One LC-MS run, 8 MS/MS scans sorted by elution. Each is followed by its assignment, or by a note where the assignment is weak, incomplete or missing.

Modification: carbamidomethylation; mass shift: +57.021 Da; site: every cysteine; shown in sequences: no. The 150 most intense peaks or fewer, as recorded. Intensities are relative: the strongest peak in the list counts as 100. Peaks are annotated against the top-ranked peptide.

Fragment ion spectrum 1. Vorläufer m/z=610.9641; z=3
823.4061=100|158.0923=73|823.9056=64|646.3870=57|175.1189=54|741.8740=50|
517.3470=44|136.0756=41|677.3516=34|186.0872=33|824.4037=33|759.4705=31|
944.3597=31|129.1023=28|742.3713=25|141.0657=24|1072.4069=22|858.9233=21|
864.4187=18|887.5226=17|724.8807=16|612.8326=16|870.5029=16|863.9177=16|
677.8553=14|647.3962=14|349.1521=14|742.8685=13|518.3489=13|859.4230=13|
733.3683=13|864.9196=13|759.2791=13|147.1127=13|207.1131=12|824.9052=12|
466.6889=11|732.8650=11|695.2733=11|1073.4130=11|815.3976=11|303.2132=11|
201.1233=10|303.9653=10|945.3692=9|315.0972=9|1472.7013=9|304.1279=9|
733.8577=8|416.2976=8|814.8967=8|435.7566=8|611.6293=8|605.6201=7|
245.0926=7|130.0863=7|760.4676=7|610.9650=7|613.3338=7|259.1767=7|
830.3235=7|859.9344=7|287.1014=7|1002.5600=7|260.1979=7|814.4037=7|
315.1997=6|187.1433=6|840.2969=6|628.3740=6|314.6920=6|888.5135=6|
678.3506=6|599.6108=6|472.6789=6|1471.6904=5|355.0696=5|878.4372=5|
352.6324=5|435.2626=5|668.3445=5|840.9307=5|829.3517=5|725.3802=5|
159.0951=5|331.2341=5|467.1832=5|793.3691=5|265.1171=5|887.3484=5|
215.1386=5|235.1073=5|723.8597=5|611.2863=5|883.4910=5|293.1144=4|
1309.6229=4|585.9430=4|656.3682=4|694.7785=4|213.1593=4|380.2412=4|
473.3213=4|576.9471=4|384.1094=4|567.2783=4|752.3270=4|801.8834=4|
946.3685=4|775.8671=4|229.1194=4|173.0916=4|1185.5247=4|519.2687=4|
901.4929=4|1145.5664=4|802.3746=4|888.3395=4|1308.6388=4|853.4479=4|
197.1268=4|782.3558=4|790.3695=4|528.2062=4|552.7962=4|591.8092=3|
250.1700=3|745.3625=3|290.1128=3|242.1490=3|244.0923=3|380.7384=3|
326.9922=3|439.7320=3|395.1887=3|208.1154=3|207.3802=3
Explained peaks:
ion	m/z
imm(Y)	136.0756
a2+	158.0923
a2+ M+1	159.0951
y1+	175.1189
b2+	186.0872
TL-CO internal	187.1433
TL-H2O internal	197.1268
SL internal	201.1233
AY-CO internal	207.1131
AY-CO internal M+1	208.1154
TL internal	215.1386
AY internal	235.1073
QL internal	242.1490
y4-H2O++	250.1700
y4++	259.1767
YE-CO internal	265.1171
YE internal	293.1144
y2+	303.2132
y5-H2O++	314.6920
b3+	349.1521
y6++	380.2412
y3+	416.2976
y7-H2O++	435.2626
y7-NH3++	435.7566
y4+	517.3470
y4+ M+1	518.3489
precursor+++	610.9650
y10++	612.8326
y10++ M+1	613.3338
y5-H2O+	628.3740
y5+	646.3870
y5+ M+1	647.3962
y11-H2O++	668.3445
y11++	677.3516
y11++ M+1	677.8553
y12-H2O++	732.8650
y12-NH3++	733.3683
y12++	741.8740
y12++ M+1	742.3713
y12++ M+2	742.8685
y6+	759.4705
y6+ M+1	760.4676
y13-H2O++	814.4037
y13-NH3++	814.8967
y13-NH3++ M+1	815.3976
y13++	823.4061
y13++ M+1	823.9056
y13++ M+2	824.4037
y13++ M+3	824.9052
y14++	858.9233
y14++ M+1	859.4230
y7-NH3+	870.5029
y7+	887.5226
b8+	944.3597
b8+ M+1	945.3692
b8+ M+2	946.3685
b9+	1072.4069
b9+ M+1	1073.4130
Putative peptide: NAYEESLDQLETLKR plus a sodium ion in place of a proton (+21.982 Da), site not determined
Confidence in the match: 90%

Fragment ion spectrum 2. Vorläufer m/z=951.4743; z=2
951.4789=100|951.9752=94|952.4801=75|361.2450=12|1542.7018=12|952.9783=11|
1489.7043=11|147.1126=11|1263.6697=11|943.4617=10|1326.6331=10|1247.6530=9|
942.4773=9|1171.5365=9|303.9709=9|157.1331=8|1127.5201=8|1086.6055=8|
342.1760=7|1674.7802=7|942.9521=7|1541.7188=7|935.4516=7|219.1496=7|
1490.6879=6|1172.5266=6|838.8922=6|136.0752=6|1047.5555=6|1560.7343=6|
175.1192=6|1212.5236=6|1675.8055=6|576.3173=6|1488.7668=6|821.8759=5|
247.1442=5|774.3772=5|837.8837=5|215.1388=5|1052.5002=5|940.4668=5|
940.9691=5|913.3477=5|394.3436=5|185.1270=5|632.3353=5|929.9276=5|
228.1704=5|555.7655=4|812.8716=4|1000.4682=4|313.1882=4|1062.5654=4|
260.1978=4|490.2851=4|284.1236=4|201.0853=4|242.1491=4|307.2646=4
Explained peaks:
ion	m/z
imm(Y)	136.0752
y1+	147.1126
TL internal	215.1388
b2+	228.1704
QL internal	242.1491
y2+	260.1978
y3+	361.2450
y4+	490.2851
b5+	576.3173
b14-H2O++	812.8716
b14++	821.8759
y14++	837.8837
precursor-H2O++	942.4773
precursor-NH3++	942.9521
precursor-NH3++ M+1	943.4617
precursor++	951.4789
precursor++ M+1	951.9752
precursor++ M+2	952.4801
precursor++ M+3	952.9783
b10+	1171.5365
y11+	1326.6331
y12+	1489.7043
b13+	1541.7188
y13-H2O+	1542.7018
y13+	1560.7343
y14+	1674.7802
Putative peptide: VKNAYEESLDQLETLK, carrying a sodium ion in place of a proton (+21.982 Da) at an undetermined site
Confidence in the match: 90%

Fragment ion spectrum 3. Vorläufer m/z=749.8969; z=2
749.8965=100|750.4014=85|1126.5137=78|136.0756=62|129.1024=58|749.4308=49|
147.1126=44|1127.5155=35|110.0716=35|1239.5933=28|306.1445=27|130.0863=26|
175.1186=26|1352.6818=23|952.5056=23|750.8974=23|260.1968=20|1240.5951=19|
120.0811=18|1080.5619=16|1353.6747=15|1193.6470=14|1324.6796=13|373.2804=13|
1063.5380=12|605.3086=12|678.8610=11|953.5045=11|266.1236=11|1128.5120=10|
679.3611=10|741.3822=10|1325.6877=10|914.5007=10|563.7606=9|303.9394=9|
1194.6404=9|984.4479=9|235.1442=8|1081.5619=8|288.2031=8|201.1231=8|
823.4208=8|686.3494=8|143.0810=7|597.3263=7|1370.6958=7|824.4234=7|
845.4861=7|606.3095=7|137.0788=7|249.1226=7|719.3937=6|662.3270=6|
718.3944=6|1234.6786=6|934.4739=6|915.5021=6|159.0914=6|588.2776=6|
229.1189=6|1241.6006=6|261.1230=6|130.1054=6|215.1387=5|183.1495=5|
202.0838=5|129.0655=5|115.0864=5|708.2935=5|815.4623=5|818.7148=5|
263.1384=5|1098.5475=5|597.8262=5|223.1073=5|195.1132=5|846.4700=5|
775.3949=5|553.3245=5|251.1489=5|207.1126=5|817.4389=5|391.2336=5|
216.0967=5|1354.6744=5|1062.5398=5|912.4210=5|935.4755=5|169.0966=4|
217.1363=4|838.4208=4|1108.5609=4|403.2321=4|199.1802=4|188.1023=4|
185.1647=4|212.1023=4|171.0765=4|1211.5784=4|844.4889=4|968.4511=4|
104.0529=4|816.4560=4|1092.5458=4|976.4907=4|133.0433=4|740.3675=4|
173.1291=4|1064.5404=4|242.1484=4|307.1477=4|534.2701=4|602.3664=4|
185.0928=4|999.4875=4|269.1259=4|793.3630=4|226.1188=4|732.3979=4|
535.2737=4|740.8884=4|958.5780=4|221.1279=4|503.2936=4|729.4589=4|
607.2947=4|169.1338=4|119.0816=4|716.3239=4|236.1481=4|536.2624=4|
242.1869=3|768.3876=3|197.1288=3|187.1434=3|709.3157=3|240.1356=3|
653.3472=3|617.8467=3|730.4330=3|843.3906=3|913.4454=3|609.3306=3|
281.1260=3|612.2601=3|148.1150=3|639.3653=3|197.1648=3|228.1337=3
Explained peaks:
ion	m/z
a2+	115.0864
y1-H2O+	129.1024
y1-NH3+	130.0863
y1-H2O+ M+1	130.1054
imm(Y)	136.0756
imm(Y) M+1	137.0788
b2+	143.0810
y1+	147.1126
y1+ M+1	148.1150
NS internal	202.0838
LN internal	228.1337
LQ internal	242.1484
y2-H2O+	242.1869
y2+	260.1968
b3+	306.1445
b3+ M+1	307.1477
y3+	373.2804
y11++	597.3263
y11++ M+1	597.8262
y12++	678.8610
y12++ M+1	679.3611
precursor-H2O++	740.8884
precursor-NH3++	741.3822
precursor++	749.8965
precursor++ M+1	750.4014
precursor++ M+2	750.8974
y9+	952.5056
y9+ M+1	953.5045
y10-NH3+	1063.5380
y10-NH3+ M+1	1064.5404
y10+	1080.5619
y10+ M+1	1081.5619
b11+	1126.5137
b11+ M+1	1127.5155
b11+ M+2	1128.5120
y11+	1193.6470
y11+ M+1	1194.6404
b12+	1239.5933
b12+ M+1	1240.5951
b12+ M+2	1241.6006
a13+	1324.6796
a13+ M+1	1325.6877
b13+	1352.6818
b13+ M+1	1353.6747
b13+ M+2	1354.6744
Putative peptide: AAYLQGLNSADLLK plus a sodium ion in place of a proton (+21.982 Da), site not determined
Confidence in the match: 90%

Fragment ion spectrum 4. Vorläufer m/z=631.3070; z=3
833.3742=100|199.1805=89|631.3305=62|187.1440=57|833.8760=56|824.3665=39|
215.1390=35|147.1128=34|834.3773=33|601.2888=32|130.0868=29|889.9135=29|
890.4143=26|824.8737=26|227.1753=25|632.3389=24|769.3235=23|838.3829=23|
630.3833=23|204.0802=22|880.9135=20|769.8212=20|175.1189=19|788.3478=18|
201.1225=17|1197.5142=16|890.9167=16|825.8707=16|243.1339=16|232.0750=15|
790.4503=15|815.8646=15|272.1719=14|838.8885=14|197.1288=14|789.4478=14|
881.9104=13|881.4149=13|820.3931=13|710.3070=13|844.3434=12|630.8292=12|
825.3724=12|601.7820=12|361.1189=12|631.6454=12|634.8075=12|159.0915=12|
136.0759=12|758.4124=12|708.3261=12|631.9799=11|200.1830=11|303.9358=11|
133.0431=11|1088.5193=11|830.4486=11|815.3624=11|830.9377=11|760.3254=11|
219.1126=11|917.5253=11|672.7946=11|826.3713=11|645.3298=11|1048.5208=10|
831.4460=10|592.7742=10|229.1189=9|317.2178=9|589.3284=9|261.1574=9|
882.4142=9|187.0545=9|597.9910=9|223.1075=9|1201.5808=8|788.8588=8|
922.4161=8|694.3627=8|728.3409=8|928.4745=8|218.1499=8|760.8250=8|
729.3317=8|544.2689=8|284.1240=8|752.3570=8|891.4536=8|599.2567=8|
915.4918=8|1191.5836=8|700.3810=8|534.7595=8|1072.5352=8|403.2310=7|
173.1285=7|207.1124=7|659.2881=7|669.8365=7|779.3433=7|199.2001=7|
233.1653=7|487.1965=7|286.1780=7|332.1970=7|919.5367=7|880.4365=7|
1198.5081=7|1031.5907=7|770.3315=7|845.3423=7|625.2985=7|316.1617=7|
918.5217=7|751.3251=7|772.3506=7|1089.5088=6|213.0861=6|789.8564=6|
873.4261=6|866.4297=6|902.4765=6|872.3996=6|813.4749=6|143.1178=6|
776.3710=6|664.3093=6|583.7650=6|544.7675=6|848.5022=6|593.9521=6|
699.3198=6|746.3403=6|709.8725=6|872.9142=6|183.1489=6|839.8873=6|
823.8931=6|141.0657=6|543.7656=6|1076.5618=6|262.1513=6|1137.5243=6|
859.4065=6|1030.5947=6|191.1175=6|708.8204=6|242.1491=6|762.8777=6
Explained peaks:
ion	m/z
y1-NH3+	130.0868
imm(Y)	136.0759
y1+	147.1128
a2+	199.1805
a2+ M+1	200.1830
y2-NH3+	201.1225
y2+	218.1499
b2+	227.1753
y3+	317.2178
AFI internal	332.1970
y9-H2O++	534.7595
y9++	543.7656
y9++ M+1	544.2689
y9++ M+2	544.7675
y12-H2O++	699.3198
y12++	708.3261
b13-H2O++	779.3433
b13++	788.3478
y14-H2O++	824.3665
y14-H2O++ M+1	824.8737
y14-H2O++ M+2	825.3724
y14-H2O++ M+3	825.8707
y14++	833.3742
y14++ M+1	833.8760
y14++ M+2	834.3773
y7+	848.5022
y15-H2O++	880.9135
y15-H2O++ M+1	881.4149
y15-H2O++ M+2	881.9104
y15-H2O++ M+3	882.4142
y15++	889.9135
y15++ M+1	890.4143
y15++ M+2	890.9167
y8+	919.5367
Putative peptide: LLSYVDDEAFIRDVAK, carrying a calcium ion in place of two protons (+37.947 Da) at an undetermined site
Confidence in the match: 90%

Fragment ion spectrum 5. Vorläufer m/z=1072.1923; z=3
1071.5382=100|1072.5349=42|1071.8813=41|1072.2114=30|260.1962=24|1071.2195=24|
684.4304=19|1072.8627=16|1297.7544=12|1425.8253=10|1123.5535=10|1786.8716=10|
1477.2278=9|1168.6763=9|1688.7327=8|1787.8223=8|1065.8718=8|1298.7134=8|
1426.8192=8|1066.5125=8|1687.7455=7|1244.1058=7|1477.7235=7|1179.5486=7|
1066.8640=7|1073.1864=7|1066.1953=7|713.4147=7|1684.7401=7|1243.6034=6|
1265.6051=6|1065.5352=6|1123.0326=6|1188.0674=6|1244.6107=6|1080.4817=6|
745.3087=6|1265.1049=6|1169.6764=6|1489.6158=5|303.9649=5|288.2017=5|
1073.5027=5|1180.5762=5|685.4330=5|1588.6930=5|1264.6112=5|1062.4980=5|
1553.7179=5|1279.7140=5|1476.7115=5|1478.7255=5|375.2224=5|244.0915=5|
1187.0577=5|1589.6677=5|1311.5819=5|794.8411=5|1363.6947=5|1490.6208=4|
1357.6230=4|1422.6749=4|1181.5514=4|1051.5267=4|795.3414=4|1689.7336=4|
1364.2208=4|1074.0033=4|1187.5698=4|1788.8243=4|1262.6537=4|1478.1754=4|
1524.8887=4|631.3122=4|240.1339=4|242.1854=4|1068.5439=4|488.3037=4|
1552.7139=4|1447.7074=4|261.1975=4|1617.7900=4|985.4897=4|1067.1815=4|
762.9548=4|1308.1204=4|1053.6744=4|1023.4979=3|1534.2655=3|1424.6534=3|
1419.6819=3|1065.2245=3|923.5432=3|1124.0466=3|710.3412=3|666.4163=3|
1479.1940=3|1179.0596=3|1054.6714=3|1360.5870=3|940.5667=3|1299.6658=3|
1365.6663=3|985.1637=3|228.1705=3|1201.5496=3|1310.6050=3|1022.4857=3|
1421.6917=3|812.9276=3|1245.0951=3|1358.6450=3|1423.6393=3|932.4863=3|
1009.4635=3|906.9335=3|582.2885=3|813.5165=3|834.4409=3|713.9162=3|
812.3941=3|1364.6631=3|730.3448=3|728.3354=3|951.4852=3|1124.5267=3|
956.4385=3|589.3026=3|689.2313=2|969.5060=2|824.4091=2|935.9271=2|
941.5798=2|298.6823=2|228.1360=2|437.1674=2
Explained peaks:
ion	m/z
b2-H2O+	240.1339
y2-H2O+	242.1854
y2+	260.1962
y2+ M+1	261.1975
b5-H2O+	582.2885
y10++	631.3122
b6-H2O+	710.3412
b7-NH3+	824.4091
y7+	932.4863
b8-H2O+	951.4852
b8+	969.5060
y18++	1009.4635
b9-NH3+	1051.5267
b9+	1068.5439
y20++	1123.0326
y21++	1187.0577
y21++ M+1	1187.5698
y21++ M+2	1188.0674
y22++	1243.6034
y22++ M+1	1244.1058
y22++ M+2	1244.6107
y11-H2O+	1358.6450
y25++	1421.6917
y12+	1447.7074
b27++	1534.2655
y14+	1617.7900
Putative peptide: EKNDLQLQVQAEAEGLADAEERCDQLIK isolated at M+1
Confidence in the match: 85%

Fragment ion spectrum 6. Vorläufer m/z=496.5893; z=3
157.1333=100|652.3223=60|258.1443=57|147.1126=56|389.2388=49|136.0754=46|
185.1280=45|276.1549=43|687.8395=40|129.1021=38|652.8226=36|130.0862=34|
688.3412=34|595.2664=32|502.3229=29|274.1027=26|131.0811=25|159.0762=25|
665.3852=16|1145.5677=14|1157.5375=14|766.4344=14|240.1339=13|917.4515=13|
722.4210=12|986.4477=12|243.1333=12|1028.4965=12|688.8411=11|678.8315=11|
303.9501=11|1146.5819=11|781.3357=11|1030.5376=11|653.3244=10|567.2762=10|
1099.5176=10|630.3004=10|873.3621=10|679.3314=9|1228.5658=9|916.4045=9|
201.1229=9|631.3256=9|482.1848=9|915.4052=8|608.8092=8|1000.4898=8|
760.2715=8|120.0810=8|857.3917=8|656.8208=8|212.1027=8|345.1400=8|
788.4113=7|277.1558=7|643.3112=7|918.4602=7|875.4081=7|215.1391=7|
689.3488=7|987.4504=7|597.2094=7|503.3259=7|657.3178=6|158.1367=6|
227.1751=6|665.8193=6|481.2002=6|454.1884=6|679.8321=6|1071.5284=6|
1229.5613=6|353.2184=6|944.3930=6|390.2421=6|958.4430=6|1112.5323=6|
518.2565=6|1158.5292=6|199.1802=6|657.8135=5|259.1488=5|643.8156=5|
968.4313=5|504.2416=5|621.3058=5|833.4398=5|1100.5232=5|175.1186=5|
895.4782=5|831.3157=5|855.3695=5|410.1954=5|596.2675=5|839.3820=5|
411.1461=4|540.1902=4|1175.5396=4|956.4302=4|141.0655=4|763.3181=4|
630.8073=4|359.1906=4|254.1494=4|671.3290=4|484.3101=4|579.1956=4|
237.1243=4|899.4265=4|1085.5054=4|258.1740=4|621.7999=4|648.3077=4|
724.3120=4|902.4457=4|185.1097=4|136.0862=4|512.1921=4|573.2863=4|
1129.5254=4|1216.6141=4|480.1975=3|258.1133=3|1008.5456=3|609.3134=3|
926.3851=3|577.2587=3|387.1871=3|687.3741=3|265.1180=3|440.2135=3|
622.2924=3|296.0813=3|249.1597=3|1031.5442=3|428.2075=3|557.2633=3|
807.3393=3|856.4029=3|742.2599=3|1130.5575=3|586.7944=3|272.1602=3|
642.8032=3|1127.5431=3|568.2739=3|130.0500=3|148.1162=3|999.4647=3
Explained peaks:
ion	m/z
y1-H2O+	129.1021
y1-NH3+	130.0862
AS-CO internal	131.0811
imm(Y)	136.0754
AS-H2O internal	141.0655
y1+	147.1126
y1+ M+1	148.1162
a2+	157.1333
a2+ M+1	158.1367
AS internal	159.0762
b2+	185.1280
LL-CO internal	199.1802
IE-CO internal	215.1391
LL internal	227.1751
TY-CO internal	237.1243
IE internal	243.1333
YL-CO internal	249.1597
b3-H2O+	254.1494
y2-H2O+	258.1443
y2-H2O+ M+1	259.1488
TY internal	265.1180
b3+	272.1602
y2+	276.1549
YL internal	277.1558
y3+	389.2388
y3+ M+1	390.2421
y4-H2O+	484.3101
y4+	502.3229
y4+ M+1	503.3259
y9++	573.2863
y10++	608.8092
y10++ M+1	609.3134
y11-H2O++	643.3112
y11-H2O++ M+1	643.8156
y11++	652.3223
y11++ M+1	652.8226
y11++ M+2	653.3244
y5+	665.3852
y12-H2O++	678.8315
y12-H2O++ M+1	679.3314
y12-H2O++ M+2	679.8321
y12++	687.8395
y12++ M+1	688.3412
y12++ M+2	688.8411
y12++ M+3	689.3488
y6+	766.4344
y7+	895.4782
a9+	958.4430
b9-H2O+	968.4313
b9+	986.4477
b9+ M+1	987.4504
a10+	1071.5284
b10+	1099.5176
b10+ M+1	1100.5232
y9+	1145.5677
y10+	1216.6141
Putative peptide: LASADIETYLLEK and a sodium ion in place of a proton (+21.982 Da), position not fixed by the fragments
Confidence in the match: 90%

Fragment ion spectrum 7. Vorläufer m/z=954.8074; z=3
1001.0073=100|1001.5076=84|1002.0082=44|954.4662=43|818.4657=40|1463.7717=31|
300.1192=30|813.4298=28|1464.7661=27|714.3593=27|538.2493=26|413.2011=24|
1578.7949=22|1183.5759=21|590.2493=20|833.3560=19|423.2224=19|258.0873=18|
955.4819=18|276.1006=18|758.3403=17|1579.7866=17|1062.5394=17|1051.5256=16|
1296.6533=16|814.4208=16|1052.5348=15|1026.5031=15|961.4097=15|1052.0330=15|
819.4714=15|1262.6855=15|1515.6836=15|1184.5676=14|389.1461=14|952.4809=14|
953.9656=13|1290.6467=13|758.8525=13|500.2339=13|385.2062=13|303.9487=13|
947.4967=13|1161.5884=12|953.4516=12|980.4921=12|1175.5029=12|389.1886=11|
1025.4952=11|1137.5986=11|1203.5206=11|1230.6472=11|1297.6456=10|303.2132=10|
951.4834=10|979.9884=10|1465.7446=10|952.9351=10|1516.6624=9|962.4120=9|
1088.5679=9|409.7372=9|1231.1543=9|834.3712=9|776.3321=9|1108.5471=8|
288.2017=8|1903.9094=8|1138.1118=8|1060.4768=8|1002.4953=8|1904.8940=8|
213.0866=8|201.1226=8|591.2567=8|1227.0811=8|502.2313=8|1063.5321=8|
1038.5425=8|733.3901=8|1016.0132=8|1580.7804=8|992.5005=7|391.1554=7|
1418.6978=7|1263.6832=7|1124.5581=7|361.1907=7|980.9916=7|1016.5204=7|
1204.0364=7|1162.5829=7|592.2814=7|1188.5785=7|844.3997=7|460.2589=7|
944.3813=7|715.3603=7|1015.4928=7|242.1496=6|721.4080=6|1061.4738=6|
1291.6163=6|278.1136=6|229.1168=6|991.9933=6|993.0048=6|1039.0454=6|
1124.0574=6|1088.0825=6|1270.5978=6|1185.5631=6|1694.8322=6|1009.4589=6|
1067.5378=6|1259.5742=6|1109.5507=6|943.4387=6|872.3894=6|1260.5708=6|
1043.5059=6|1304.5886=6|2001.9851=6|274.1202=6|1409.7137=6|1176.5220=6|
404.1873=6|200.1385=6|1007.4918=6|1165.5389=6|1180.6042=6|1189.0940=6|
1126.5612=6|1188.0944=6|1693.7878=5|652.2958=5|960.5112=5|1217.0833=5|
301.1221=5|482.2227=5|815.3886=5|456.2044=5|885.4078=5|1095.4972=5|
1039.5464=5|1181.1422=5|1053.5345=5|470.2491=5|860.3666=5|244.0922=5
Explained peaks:
ion	m/z
b3-H2O+	258.0873
b3+	276.1006
y2+	303.2132
a4+	361.1907
b4+	389.1886
PPLD internal	423.2224
b5-H2O+	470.2491
PPLDN[Deamidated] internal	538.2493
b8-H2O+	844.3997
y17++	952.4809
y18-H2O++	991.9933
y18-H2O++ M+1	992.5005
y18-H2O++ M+2	993.0048
y18++	1001.0073
y18++ M+1	1001.5076
y18++ M+2	1002.0082
y19++	1051.5256
y19++ M+1	1052.0330
y19++ M+2	1052.5348
y21++	1188.0944
y10+	1262.6855
y10+ M+1	1263.6832
y13+	1463.7717
y13+ M+1	1464.7661
y14+	1578.7949
y14+ M+1	1579.7866
y14+ M+2	1580.7804
Putative peptide: GSMLVSWTPPLDN[Deamidated]GGSPITGYWLEKR
Confidence in the match: 90%

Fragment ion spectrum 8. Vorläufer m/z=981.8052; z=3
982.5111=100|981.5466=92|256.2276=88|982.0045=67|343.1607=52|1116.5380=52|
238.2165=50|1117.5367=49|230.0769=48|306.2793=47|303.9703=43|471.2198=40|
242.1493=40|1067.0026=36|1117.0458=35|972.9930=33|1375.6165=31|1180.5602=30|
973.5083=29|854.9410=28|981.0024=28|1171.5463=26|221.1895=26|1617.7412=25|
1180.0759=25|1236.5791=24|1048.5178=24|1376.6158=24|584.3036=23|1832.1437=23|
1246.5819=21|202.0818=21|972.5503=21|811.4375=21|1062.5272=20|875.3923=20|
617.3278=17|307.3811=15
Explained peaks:
ion	m/z
a2+	202.0818
b2+	230.0769
GLA internal	242.1493
b3+	343.1607
b4+	471.2198
b5+	584.3036
b7+	811.4375
y8+	1062.5272
y19++	1067.0026
y20++	1116.5380
y20++ M+1	1117.0458
y21-H2O++	1171.5463
y21++	1180.5602
Putative peptide: NDLQLQVQAEADGLADAEERCDQ[Deamidated]LIK
Confidence in the match: 75%
Also possible: NDLQLQVQ[Deamidated]AEADGLADAEERCDQLIK [5%]
The site of the modification is ambiguous.

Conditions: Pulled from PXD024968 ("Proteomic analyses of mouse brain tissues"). The sample analysed here came from Mus musculus. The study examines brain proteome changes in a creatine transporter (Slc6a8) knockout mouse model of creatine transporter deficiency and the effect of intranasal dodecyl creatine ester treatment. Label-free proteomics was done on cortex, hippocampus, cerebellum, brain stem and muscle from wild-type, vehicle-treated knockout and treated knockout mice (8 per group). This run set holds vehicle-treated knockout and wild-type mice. The proteins were cleaved with trypsin. The fragmentation method was HCD, and the measurements were made on Q Exactive HF.